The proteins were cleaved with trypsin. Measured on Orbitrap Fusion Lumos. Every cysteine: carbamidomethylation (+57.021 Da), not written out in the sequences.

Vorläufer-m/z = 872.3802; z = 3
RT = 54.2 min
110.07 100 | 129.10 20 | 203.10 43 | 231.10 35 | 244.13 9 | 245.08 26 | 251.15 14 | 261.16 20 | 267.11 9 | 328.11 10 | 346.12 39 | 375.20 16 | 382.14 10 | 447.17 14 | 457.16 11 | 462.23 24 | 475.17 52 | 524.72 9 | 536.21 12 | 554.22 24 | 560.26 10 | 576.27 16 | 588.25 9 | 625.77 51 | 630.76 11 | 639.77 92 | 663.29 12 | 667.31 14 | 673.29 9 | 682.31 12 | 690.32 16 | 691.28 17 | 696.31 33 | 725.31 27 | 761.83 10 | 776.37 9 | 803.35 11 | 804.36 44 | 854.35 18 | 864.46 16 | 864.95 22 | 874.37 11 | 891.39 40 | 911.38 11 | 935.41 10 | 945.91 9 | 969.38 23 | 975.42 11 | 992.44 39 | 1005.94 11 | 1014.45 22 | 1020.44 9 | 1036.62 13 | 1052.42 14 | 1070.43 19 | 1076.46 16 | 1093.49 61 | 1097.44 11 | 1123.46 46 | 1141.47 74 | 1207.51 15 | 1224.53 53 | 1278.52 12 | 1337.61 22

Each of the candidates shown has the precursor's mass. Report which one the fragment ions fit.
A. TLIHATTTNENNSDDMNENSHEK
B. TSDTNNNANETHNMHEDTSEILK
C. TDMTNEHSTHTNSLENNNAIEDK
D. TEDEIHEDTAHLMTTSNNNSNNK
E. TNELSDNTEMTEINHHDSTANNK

TEDEIHEDTAHLMTTSNNNSNNK (D).

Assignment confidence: 99%
Ions assigned:
- imm H, 110.07
- y1-H2O, 129.10
- a2, 203.10
- b2, 231.10
- y2-NH3, 244.13
- internal ED, 245.08
- internal IH, 251.15
- y2, 261.16
- internal HE, 267.11
- b3-H2O, 328.11
- b3, 346.12
- y3, 375.20
- internal HED, 382.14
- a4, 447.17
- b4-H2O, 457.16
- y4, 462.23
- b4, 475.17
- a5, 560.26
- y5, 576.27
- b5, 588.25
- b11-H2O^2+, 630.76
- b11^2+, 639.77
- y6-NH3, 673.29
- y6, 690.32
- b12^2+, 696.31
- b6, 725.31
- b13^2+, 761.83
- b14-H2O^2+, 803.35
- y7, 804.36
- b7, 854.35
- y8-NH3, 874.37
- y8, 891.39
- y17^2+, 945.91
- b8, 969.38
- y9-NH3, 975.42
- y9, 992.44
- y18-NH3^2+, 1005.94
- y18^2+, 1014.45
- b18^2+, 1020.44
- b9-H2O, 1052.42
- b9, 1070.43
- y10-NH3, 1076.46
- y10, 1093.49
- b10-H2O, 1123.46
- b10, 1141.47
- y11-NH3, 1207.51
- y11, 1224.53
- b11, 1278.52
- y12, 1337.61